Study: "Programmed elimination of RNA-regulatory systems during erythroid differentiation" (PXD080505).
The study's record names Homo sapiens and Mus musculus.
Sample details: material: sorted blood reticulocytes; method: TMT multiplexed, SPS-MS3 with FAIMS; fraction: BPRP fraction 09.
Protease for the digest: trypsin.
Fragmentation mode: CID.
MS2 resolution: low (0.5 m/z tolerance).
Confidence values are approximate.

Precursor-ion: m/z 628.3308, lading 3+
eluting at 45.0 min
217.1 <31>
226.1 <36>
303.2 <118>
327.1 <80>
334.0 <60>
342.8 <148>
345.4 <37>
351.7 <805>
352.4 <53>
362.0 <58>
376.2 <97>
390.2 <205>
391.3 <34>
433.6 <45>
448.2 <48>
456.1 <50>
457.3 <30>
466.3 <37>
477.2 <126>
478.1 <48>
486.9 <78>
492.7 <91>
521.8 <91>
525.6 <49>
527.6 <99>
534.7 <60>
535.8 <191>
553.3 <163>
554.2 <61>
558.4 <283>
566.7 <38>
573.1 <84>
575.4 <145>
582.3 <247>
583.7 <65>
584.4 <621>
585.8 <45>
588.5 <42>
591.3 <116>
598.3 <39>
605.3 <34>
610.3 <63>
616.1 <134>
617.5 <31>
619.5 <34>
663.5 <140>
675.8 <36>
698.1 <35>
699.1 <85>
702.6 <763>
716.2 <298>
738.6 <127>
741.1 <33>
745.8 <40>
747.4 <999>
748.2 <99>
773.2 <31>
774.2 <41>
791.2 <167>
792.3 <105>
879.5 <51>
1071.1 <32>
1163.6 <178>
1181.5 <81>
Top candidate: [Acetyl]-MESPAASPPASLPQTK[TMT6plex]
Certainty: 99%
Also possible: nothing close
PTMs: acetylation on the N-terminus and a TMT 6/10/11-plex tag on K16
Monoisotopic mass: 1881.9709 Da
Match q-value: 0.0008
Protein: Dual specificity mitogen-activated protein kinase kinase 3 (Map2k3, O09110)
Position in protein: 1-16
Observed mass: 1881.971 Da
Fragment assignments:
217.1 <31> none
226.1 <36> none
303.2 <118> b_2
327.1 <80> none
334.0 <60> none
342.8 <148> none
345.4 <37> none
351.7 <805> y_4²⁺
352.4 <53> none
362.0 <58> none
376.2 <97> y_1
390.2 <205> b_3
391.3 <34> b_3 isotope
433.6 <45> none
448.2 <48> none
456.1 <50> none
457.3 <30> none
466.3 <37> none
477.2 <126> y_2
478.1 <48> y_2 isotope
486.9 <78> none
492.7 <91> none
521.8 <91> none
525.6 <49> none
527.6 <99> none
534.7 <60> b_11²⁺
535.8 <191> y_8²⁺
553.3 <163> none
554.2 <61> none
558.4 <283> b_5
566.7 <38> none
573.1 <84> none
575.4 <145> y_9-H2O²⁺
582.3 <247> b_12-H2O²⁺
583.7 <65> none
584.4 <621> y_9²⁺
585.8 <45> none
588.5 <42> none
591.3 <116> b_12²⁺
598.3 <39> none
605.3 <34> y_3
610.3 <63> none
616.1 <134> none
617.5 <31> none
619.5 <34> none
663.5 <140> y_11²⁺
675.8 <36> none
698.1 <35> none
699.1 <85> y_12²⁺
702.6 <763> y_4
716.2 <298> b_7
738.6 <127> y_13-H2O²⁺
741.1 <33> none
745.8 <40> none
747.4 <999> y_13²⁺
748.2 <99> none
773.2 <31> none
774.2 <41> none
791.2 <167> y_14²⁺
792.3 <105> none
879.5 <51> none
1071.1 <32> none
1163.6 <178> b_12-H2O
1181.5 <81> b_12